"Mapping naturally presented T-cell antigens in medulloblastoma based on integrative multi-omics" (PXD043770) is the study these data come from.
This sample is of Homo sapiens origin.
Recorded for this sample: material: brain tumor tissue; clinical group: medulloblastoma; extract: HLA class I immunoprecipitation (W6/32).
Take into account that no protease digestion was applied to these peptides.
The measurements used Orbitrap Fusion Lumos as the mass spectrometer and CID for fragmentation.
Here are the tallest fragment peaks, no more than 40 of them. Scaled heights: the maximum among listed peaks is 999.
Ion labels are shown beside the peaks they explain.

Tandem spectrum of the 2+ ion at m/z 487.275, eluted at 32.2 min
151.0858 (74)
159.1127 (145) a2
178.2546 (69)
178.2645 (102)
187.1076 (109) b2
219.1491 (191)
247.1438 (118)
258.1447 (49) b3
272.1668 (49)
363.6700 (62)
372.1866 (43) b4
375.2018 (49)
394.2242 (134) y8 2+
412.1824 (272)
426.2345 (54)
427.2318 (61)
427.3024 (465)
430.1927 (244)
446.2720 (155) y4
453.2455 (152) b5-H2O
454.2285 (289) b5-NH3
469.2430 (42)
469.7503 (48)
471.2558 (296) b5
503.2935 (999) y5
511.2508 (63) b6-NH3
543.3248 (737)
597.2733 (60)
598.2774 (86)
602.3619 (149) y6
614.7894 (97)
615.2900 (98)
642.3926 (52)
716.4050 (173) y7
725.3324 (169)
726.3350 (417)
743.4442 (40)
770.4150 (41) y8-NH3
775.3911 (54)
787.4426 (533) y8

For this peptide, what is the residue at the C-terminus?
Arginine, i.e. R.

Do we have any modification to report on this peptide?
Modifications to report: none.

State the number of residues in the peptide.
10 residues in total.

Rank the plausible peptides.
SVANVGGTLR
Certainty: 0.99
Another precursor seems to contribute: DNTVPLASR, 2+, precursor 486.76. Ions: b4 430.1927; y5 543.3248; y6 642.3926; y7 743.4442